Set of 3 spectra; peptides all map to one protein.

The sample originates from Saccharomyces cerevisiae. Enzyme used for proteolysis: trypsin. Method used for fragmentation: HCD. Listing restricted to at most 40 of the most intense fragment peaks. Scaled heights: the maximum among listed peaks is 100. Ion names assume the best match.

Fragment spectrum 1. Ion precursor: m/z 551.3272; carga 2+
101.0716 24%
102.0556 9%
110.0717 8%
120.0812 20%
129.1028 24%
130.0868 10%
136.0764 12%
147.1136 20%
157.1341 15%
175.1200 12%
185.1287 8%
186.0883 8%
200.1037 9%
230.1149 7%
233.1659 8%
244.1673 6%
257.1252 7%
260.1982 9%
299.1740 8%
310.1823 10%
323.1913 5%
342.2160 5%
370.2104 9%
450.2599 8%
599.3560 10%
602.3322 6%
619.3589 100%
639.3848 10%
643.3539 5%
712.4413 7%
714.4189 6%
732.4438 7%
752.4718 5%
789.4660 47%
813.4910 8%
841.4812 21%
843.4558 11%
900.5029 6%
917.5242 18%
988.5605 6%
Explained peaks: y1 +R at 175.1200; y5 at 619.3589; y5++ at 310.1823; y6 +I at 732.4438; y7 +G at 789.4660; y8 +Q at 917.5242; y9 +A at 988.5605; b2 +LA at 185.1287; b4 +QG at 370.2104; y5-NH3 at 602.3322; y8-NH3 at 900.5029; y8-H2O++ at 450.2599; a2 at 157.1341; a4 at 342.2160; int(QG) at 186.0883; int(AQ) at 200.1037; int(AQG) at 257.1252; int(QGI) at 299.1740; Imm-Q at 101.0716; Imm-F at 120.0812
Leading candidate: LAQGIPFTVR (0.99)

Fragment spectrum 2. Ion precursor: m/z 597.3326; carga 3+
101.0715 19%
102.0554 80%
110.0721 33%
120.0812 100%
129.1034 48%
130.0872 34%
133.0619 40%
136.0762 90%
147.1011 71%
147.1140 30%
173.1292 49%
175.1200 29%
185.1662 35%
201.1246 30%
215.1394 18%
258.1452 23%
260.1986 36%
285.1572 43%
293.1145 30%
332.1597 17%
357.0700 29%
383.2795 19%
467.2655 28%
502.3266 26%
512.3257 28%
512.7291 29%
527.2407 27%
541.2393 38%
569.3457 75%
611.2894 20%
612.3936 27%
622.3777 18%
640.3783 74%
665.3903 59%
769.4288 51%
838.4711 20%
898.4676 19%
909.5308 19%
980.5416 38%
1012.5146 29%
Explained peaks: y1 +K at 147.1140; y2 +L at 260.1986; y4 +EI at 502.3266; y5 +Y at 665.3903; b3 +RLI at 383.2795; b4 +E at 512.3257; b5 +G at 569.3457; b6 +A at 640.3783; b7 +E at 769.4288; b8 +E at 898.4676; b9 +N at 1012.5146; y1-H2O at 129.1034; y1-NH3 at 130.0872; b6-H2O at 622.3777; Imm-E at 102.0554; Imm-Y at 136.0762
Leading candidate: RLIEGAEENIYEILK (0.99)

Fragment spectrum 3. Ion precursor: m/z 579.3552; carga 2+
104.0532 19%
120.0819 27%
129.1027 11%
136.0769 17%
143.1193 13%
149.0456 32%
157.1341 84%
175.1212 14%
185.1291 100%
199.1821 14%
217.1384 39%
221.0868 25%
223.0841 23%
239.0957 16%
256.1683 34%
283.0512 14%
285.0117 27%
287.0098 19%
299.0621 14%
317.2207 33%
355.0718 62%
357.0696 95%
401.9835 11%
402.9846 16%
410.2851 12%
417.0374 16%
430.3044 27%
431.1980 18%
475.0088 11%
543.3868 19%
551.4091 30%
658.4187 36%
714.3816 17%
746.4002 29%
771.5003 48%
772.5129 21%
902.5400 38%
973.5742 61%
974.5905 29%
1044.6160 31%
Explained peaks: y3 +GIK at 317.2207; y4 +L at 430.3044; y5 +I at 543.3868; y6 +D at 658.4187; y7 +I at 771.5003; y8 +M at 902.5400; y9 +A at 973.5742; y10 +A at 1044.6160; b2 +IA at 185.1291; b3 +A at 256.1683; y1-H2O at 129.1027; a2 at 157.1341; int(AMID) at 431.1980; Imm-M at 104.0532
Leading candidate: IAAMIDILGIK (0.99)

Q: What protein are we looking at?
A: Glutamate--tRNA ligase, mitochondrial (MSE1, P48525).

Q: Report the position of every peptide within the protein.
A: RLIEGAEENIYEILK (90-104), LAQGIPFTVR (181-190), IAAMIDILGIK (508-518).

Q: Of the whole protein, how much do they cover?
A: The peptides include 36 of the 536 residues of the protein (7%).